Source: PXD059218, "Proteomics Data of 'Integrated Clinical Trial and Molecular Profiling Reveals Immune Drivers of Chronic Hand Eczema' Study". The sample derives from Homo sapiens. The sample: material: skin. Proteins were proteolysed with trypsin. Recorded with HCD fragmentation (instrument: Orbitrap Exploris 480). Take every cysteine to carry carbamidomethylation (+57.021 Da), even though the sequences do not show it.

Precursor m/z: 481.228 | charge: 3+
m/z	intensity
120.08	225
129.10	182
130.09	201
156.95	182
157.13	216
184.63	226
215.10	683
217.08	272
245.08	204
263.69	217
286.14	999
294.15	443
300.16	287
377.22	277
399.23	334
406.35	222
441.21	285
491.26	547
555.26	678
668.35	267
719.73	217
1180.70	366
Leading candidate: VDALMDEINFM[Oxidation]K (0.99)
Molecular formula: C62H100N14O21S2 | Monoisotopic mass: 1440.6629 Da | Share of listed intensity explained: 68% | Bond coverage: 7 of 11 | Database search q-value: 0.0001 | Taxon: Homo sapiens | Observed mass: 1440.662 Da | Residues whose order the peaks leave open: V1-D2, M5-E7, M11-K12
Fragment ions: 294.15 (y2), 441.21 (y3), 555.26 (y4), 668.35 (y5), 215.10 (b2), 286.14 (b3), 399.23 (b4), 129.10 (y1-18), 130.09 (y1-17), 377.22 (y3-64), 491.26 (y4-64), 120.08 (imm F)